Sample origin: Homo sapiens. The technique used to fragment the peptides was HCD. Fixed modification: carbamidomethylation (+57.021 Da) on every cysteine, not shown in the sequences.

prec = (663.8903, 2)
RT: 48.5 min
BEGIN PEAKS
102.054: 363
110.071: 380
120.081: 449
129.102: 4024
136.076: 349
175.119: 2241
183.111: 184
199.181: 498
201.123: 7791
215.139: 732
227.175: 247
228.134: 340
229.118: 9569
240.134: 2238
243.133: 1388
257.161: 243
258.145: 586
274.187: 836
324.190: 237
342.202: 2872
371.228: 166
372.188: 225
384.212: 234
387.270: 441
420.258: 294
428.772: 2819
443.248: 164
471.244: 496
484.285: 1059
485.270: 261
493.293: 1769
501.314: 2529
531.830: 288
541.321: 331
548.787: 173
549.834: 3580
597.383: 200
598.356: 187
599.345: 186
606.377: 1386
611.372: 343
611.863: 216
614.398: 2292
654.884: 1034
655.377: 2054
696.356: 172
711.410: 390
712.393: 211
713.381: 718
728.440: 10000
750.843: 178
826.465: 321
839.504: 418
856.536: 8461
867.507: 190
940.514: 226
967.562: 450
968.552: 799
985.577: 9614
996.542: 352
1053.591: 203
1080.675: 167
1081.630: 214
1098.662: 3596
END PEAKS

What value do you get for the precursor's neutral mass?
First m/z − 1.00728, then × 2: 1325.766 Da.

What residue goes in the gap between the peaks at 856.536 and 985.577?
Gap: 129.041 | Match: glutamate (E) | Residue mass: 129.043

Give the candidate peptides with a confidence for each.
DLLEKNINIVR - 99%

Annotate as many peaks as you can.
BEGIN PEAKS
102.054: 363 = imm. E
110.071: 380 = unassigned
120.081: 449 = unassigned
129.102: 4024 = unassigned
136.076: 349 = unassigned
175.119: 2241 = y(1)
183.111: 184 = unassigned
199.181: 498 = int. LL-CO
201.123: 7791 = a(2)
215.139: 732 = int. LE-CO
227.175: 247 = int. LL
228.134: 340 = int. NI
229.118: 9569 = b(2)
240.134: 2238 = int. EK-H2O
243.133: 1388 = int. LE
257.161: 243 = y(2)-NH3
258.145: 586 = int. EK
274.187: 836 = y(2)
324.190: 237 = b(3)-H2O
342.202: 2872 = b(3)
371.228: 166 = int. LEK
372.188: 225 = int. EKN
384.212: 234 = unassigned
387.270: 441 = y(3)
420.258: 294 = y(7)-NH3++
428.772: 2819 = y(7)++
443.248: 164 = a(4)
471.244: 496 = b(4)
484.285: 1059 = y(4)-NH3
485.270: 261 = int. LEKN
493.293: 1769 = y(8)++
501.314: 2529 = y(4)
531.830: 288 = unassigned
541.321: 331 = y(9)-NH3++
548.787: 173 = unassigned
549.834: 3580 = y(9)++
597.383: 200 = unassigned
598.356: 187 = unassigned
599.345: 186 = b(5)
606.377: 1386 = y(10)++
611.372: 343 = unassigned
611.863: 216 = unassigned
614.398: 2292 = y(5)
654.884: 1034 = precursor-H2O++
655.377: 2054 = precursor-NH3++
696.356: 172 = b(6)-NH3
711.410: 390 = y(6)-NH3
712.393: 211 = unassigned
713.381: 718 = b(6)
728.440: 10000 = y(6)
750.843: 178 = unassigned
826.465: 321 = b(7)
839.504: 418 = y(7)-NH3
856.536: 8461 = y(7)
867.507: 190 = unassigned
940.514: 226 = b(8)
967.562: 450 = y(8)-H2O
968.552: 799 = y(8)-NH3
985.577: 9614 = y(8)
996.542: 352 = unassigned
1053.591: 203 = b(9)
1080.675: 167 = unassigned
1081.630: 214 = y(9)-NH3
1098.662: 3596 = y(9)
END PEAKS

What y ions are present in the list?
y1, y2, y3, y4, y5, y6, y7, y8, y9 and y10.

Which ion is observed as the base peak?
It is y(6) at m/z 728.440: the last 6 residues (NINIVR), charge 1+.

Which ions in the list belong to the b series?
b2, b3, b4, b5, b6, b7, b8 and b9.

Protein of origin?
Aconitate hydratase, mitochondrial (ACO2, Q99798), residues 46 to 56.